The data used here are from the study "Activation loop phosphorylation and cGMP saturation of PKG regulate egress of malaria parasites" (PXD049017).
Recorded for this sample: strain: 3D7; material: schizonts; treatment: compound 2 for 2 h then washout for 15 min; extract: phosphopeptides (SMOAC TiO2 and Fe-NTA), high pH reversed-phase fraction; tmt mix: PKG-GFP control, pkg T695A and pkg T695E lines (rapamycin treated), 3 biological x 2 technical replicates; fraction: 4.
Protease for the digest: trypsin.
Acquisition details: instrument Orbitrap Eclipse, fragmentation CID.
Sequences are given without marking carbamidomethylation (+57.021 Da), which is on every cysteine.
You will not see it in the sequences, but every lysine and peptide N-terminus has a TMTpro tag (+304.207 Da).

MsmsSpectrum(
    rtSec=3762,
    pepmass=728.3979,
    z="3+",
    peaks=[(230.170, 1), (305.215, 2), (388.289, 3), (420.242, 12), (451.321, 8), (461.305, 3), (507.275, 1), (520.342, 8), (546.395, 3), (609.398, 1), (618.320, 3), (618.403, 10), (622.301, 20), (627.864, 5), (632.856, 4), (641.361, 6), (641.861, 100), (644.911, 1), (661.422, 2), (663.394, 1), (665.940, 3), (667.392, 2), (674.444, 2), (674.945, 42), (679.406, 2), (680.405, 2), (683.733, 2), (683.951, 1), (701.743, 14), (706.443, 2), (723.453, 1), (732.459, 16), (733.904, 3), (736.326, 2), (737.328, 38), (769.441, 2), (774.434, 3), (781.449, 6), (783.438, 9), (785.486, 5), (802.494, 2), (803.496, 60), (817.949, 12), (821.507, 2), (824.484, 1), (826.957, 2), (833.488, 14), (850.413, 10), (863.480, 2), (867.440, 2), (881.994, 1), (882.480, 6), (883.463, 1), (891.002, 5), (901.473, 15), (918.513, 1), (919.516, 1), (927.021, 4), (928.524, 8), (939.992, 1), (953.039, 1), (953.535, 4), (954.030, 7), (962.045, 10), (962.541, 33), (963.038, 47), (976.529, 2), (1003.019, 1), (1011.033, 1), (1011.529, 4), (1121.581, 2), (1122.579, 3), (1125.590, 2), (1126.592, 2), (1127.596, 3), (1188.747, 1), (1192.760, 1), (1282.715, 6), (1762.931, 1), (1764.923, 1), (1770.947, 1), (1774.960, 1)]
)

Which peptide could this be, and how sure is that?
1) DSDDIKPSVS[+79.9663]K (prob. 0.99)

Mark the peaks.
{"305.22": "whole tag", "420.24": "b1", "451.32": "y1", "507.28": "b2", "520.34": "y2-H3PO4", "546.40": "IK internal", "618.32": "y2", "618.40": "y6-H3PO4++", "622.30": "b3", "632.86": "b6-H2O++", "641.86": "b6++", "661.42": "DIK internal", "667.39": "y6++", "674.95": "y7-H3PO4++", "706.44": "y4-H3PO4", "732.46": "y8-H3PO4++", "733.90": "b8++", "737.33": "b4", "774.43": "b9-H2O++", "781.45": "y8++", "783.44": "b9++", "803.50": "y5-H3PO4", "817.95": "b10-H3PO4++", "833.49": "y10-H3PO4++", "850.41": "b5", "882.48": "y10++", "883.46": "y5-H2O", "901.47": "y5", "1282.72": "b6"}

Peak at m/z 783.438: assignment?
m/z 783.438 corresponds to b9++, i.e. the first 9 residues (DSDDIKPSV), charge 2+.

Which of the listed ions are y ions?
y1, y2, y5, y6, y8 and y10.

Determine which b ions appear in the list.
b1, b2, b3, b4, b5, b6, b8 and b9.

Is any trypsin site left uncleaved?
Zero.